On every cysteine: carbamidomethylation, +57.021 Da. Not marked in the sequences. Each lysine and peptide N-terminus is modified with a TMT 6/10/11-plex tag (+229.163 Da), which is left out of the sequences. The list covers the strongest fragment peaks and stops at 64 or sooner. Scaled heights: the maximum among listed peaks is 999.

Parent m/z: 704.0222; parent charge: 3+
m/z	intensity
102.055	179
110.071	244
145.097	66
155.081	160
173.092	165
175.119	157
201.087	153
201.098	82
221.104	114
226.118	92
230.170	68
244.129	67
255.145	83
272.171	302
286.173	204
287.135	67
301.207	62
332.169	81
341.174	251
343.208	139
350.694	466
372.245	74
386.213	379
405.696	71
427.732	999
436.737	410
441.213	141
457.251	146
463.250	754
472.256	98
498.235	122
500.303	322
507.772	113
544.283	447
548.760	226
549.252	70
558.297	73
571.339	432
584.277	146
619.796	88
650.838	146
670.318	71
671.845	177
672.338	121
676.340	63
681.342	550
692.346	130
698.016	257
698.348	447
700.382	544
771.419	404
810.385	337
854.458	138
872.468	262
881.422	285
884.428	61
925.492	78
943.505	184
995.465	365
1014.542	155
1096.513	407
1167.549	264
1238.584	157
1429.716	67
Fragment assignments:
175.119 → y1
272.171 → y2
343.208 → y3
457.251 → y4
544.283 → y5
681.342 → y6
341.174 → y6++
810.385 → y7
405.696 → y7++
881.422 → y8
441.213 → y8++
995.465 → y9
498.235 → y9++
1096.513 → y10
548.760 → y10++
1167.549 → y11
584.277 → y11++
1238.584 → y12
619.796 → y12++
670.318 → y13++
301.207 → b1
372.245 → b2
500.303 → b3
571.339 → b4
700.382 → b5
771.419 → b6
872.468 → b7
943.505 → b8
1014.542 → b9
1429.716 → b13
884.428 → b16++
255.145 → y2-NH3
332.169 → y6-H2O++
854.458 → b7-H2O
925.492 → b8-H2O
698.016 → precursor-H2O+++
698.348 → precursor-NH3+++
145.097 → internal AT-CO
155.081 → internal AT-H2O
173.092 → internal AT
201.087 → internal AE
226.118 → internal ATA-H2O
244.129 → internal ATA
287.135 → internal ATN
102.055 → imm E
110.071 → imm H
230.170 → tag ion
Best hit: AAQAEATAATNAEHSNAPR
Posterior probability: 0.99
PTMs: only the fixed ones | Chemical formula: C83[13C]4H141N28[15N]O32 | Precursor mass error: +2.2 ppm | Matched intensity: 69% | From protein: Transcriptional regulator (E8L03_11425, A0ABX6NFV4) | Measured neutral mass: 2109.045 Da | Residues whose order the peaks leave open: none

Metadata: The sample derives from Oceanidesulfovibrio marinus. Conditions of this sample: run type: fraction series; strain: CS1; material: cells. Proteolysis: trypsin. Fragment spectra were generated by HCD and measured on Q Exactive Plus.